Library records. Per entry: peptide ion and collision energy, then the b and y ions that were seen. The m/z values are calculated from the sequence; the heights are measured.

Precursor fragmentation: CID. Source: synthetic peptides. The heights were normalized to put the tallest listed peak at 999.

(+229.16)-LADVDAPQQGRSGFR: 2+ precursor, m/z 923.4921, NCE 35
343.254 20 b1
414.291 30 b2
466.241 20 y4
529.318 240 b3
552.289 180 y10++
628.387 30 b4
659.337 190 y12++
679.363 10 y6
716.850 20 y13++
743.414 999 b5
752.369 10 y14++
762.902 10 b13++
814.451 60 b6
836.436 40 b14++
1032.533 50 y9
1103.570 779 y10
1167.621 10 b9
1218.597 20 y11
1317.666 180 y12
1380.743 20 b11
1671.865 20 b14

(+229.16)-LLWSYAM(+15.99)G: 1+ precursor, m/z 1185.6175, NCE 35
343.254 40 b1
456.338 230 b2
457.175 20 y4
544.207 10 y5
642.418 390 b3
729.450 370 b4
730.286 40 y6
843.371 50 y7
892.513 589 b5
963.550 999 b6
1110.586 460 b7

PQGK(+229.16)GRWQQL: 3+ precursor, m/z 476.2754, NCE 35
226.119 100 b2
260.160 20 y2
283.140 10 b3
320.703 80 b4++
388.219 10 y3
394.214 20 y6++
427.264 430 b6++
520.304 80 b7++
572.843 40 y7++
574.298 20 y4
584.333 300 b8++
601.354 999 y8++
640.398 50 b4
648.362 480 b9++
665.383 340 y9++
787.421 30 y6

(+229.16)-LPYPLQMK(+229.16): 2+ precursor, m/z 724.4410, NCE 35
343.254 470 b1
376.276 90 y1
423.259 110 y5++
440.307 10 b2
504.791 20 y6++
507.316 80 y2
553.318 110 y7++
603.370 180 b3
635.375 70 y3
700.423 10 b4
748.459 20 y4
813.507 20 b5
845.512 260 y5
941.566 40 b6
1008.575 20 y6
1072.606 50 b7
1105.628 999 y7

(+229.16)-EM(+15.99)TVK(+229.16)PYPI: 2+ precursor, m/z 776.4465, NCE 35
229.155 40 y2
359.213 70 b1
489.271 40 y4
506.248 20 b2
532.315 160 b5++
580.841 20 b6++
607.296 30 b3
662.373 999 b7++
706.364 70 b4
710.899 20 b8++
846.529 130 y5
945.597 50 y6
1046.645 40 y7
1063.622 140 b5
1193.680 30 y8
1323.738 40 b7

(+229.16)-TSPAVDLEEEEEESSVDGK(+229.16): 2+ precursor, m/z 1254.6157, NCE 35
376.276 40 y1
418.250 150 b2
433.297 889 y2
548.324 140 y3
586.340 180 b4
647.393 60 y4
685.408 160 b5
734.425 120 y5
800.435 999 b6
821.457 290 y6
913.519 100 b7
950.499 200 y7
1042.562 300 b8
1045.994 30 y17++
1079.542 200 y8
1089.510 20 y18++
1171.604 240 b9
1208.584 220 y9
1300.647 200 b10
1337.627 170 y10
1429.690 250 b11
1466.670 270 y11
1558.732 210 b12
1595.712 160 y12
1687.775 260 b13
1708.796 909 y13
1774.807 70 b14
1823.823 300 y14
1861.839 30 b15
1922.892 60 y15
1960.907 40 b16
1993.929 10 y16

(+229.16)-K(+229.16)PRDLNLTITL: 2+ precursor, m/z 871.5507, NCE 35
534.850 10 b5++
587.428 160 b1
591.872 80 b6++
648.414 70 b7++
684.481 30 b2
698.937 260 b8++
755.479 559 b9++
787.492 20 y7
806.003 390 b10++
840.582 999 b3
955.609 150 b4
1068.693 10 b5
1155.673 170 y10
1182.736 20 b6
1295.820 20 b7
1396.868 20 b8
1509.952 20 b9

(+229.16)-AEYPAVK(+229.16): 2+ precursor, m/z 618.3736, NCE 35
301.207 170 b1
322.221 10 y4++
376.276 350 y1
403.752 30 y5++
430.250 709 b2
475.344 130 y2
546.381 80 y3
593.313 699 b3
643.434 999 y4
690.366 40 b4
761.403 160 b5
806.497 450 y5
860.472 190 b6
935.540 160 y6